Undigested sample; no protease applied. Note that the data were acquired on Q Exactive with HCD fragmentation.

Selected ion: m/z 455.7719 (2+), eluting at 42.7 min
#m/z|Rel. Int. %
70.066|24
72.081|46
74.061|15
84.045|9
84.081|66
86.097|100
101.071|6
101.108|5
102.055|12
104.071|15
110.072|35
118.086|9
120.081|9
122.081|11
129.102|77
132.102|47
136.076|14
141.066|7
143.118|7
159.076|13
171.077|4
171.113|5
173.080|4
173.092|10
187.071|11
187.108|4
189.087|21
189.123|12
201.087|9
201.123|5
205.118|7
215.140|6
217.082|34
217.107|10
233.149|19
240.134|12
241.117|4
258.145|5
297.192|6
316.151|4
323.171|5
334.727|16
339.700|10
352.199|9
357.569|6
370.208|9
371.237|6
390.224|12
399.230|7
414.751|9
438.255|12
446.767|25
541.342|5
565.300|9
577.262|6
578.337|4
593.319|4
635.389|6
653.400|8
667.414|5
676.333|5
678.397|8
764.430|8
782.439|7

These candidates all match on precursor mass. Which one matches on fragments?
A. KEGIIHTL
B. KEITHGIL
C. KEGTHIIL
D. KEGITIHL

A. Matched b and y fragment ions: 9 for A, 5 for B, 5 for C and 5 for D.

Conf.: 0.99
Peak identities: y1 at 132.102, y2 at 233.149, y3 at 370.208, y6 at 653.400, y7 at 782.439, b2 at 258.145, b6 at 678.397, b6^2+ at 339.700, b7^2+ at 390.224, y2-18 at 215.140, y3-18 at 352.199, y6-18 at 635.389, y7-18 at 764.430, b2-18 at 240.134, b2-17 at 241.117, a1 at 101.108, precursor-18^2+ at 446.767, immonium T at 74.061, immonium E-18 at 84.045, immonium K-17 at 84.081, immonium L/I at 86.097, immonium E at 102.055, immonium H at 110.072